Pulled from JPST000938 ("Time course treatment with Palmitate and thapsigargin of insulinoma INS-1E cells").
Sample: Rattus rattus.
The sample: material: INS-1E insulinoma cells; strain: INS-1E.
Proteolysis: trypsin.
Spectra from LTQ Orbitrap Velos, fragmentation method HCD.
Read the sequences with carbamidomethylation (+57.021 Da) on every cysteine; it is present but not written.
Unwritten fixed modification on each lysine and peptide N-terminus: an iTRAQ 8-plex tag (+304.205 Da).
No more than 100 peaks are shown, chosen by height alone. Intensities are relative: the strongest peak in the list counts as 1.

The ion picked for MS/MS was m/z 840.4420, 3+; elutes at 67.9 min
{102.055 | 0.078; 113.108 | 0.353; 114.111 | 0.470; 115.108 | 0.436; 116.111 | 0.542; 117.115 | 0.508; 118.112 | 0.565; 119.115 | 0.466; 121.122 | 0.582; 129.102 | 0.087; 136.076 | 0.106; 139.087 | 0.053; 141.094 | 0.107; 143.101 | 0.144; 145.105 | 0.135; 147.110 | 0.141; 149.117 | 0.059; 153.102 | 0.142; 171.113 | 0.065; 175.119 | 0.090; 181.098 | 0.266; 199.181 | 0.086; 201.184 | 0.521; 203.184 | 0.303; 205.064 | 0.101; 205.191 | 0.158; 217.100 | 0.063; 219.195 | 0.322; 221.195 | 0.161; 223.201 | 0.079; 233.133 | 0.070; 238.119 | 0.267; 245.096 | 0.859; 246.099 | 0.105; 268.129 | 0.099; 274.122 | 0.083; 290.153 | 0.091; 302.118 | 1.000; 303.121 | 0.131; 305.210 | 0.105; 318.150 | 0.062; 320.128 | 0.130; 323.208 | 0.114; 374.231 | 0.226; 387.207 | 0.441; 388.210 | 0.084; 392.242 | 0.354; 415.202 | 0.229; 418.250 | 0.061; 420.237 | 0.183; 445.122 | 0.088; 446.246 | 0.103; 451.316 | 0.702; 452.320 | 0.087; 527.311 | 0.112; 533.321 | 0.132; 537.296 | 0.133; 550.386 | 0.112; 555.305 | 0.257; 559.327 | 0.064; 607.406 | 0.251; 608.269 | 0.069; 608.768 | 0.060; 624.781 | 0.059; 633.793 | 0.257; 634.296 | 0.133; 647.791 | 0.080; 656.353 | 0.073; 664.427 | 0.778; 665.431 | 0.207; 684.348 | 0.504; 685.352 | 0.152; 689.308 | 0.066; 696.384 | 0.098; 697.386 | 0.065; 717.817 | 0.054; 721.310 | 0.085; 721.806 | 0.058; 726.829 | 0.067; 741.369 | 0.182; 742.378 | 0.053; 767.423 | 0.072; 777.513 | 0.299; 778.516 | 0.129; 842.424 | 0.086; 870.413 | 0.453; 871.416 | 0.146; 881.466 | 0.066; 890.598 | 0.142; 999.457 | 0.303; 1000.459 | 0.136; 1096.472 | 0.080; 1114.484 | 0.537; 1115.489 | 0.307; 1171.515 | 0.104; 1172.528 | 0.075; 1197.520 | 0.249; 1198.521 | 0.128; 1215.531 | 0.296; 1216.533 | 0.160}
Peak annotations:
302.118  int(PM(+15.99)G)
664.427  y4
451.316  y1
121.122  reporter ion
118.112  reporter ion
116.111  reporter ion
1114.484  b7
117.115  reporter ion
684.348  b3
114.111  reporter ion
119.115  reporter ion
870.413  b5
115.108  reporter ion
392.242  b1
113.108  reporter ion
1115.489  b7 M+1
999.457  b6
777.513  y5
1215.531  b8
555.305  b2
607.406  y3
1197.520  b8-H2O
415.202  int(PM(+15.99)GL)
665.431  y4 M+1
741.369  b4
1216.533  b8 M+1
685.352  b3 M+1
871.416  b5 M+1
890.598  y6
1000.459  b6 M+1
537.296  b2-H2O
303.121  int(PM(+15.99)G) M+1
778.516  y5 M+1
1198.521  b8-H2O M+1
527.311  a2
550.386  y2
136.076  imm(Y)
305.210  cleaved tag
452.320  y1 M+1
842.424  a5
1096.472  b7-H2O
102.055  imm(E)
656.353  a3
881.466  y14-NH3^2
318.150  int(M(+15.99)GL)
742.378  b4 M+1
Call: SYEGEEDTPM(+15.99)GLLLGGVK
Match probability: 99%
Close rivals: nothing close
Modifications: oxidation on M10 | Theoretical neutral mass: 2518.3086 Da | Precursor mass error: -1.8 ppm | Explained intensity: 63% | Cleavages seen: 14 of 17 | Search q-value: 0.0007 | Order not shown by the fragments: P9-L12